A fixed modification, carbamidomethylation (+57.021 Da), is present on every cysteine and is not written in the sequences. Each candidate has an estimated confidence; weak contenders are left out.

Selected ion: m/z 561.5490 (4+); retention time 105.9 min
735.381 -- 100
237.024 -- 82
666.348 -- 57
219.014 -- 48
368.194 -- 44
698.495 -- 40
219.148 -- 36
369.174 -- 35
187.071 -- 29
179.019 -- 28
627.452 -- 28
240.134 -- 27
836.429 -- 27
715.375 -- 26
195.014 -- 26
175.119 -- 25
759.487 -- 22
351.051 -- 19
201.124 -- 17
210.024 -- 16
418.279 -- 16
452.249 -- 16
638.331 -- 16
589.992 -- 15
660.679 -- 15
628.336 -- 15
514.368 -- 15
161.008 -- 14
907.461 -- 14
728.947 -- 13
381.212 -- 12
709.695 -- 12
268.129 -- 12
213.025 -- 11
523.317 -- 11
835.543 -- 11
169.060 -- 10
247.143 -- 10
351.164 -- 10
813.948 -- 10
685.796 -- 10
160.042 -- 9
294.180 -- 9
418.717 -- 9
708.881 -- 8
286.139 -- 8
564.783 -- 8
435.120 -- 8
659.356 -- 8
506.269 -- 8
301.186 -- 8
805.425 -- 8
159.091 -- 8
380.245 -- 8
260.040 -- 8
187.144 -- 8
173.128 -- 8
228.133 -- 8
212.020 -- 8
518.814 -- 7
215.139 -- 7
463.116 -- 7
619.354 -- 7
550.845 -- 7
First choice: VFNDTCRSGGLGGSHALLLLR
Confidence in the match: 0.99
PTMs: only the fixed ones | Matched intensity: 26% | Backbone bonds with an ion: 10 of 20 | From protein: Leucine-rich PPR motif-containing protein, mitochondrial (LRPPRC, P42704) | Protein positions: 108-128 | Protein's organism: Homo sapiens
Peak assignments: y1 (175.119), y4 (514.368), y5 (627.452), y6 (698.495), y7 (835.543), y7²⁺ (418.279), y10²⁺ (518.814), y17³⁺ (589.992), y18³⁺ (628.336), y19³⁺ (666.348), y20³⁺ (715.375), b2 (247.143), a2 (219.148), internal GGL (228.133)

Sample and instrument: Species in the dataset: Homo sapiens and Mus musculus. Protease for the digest: trypsin. MS instrument: Q Exactive.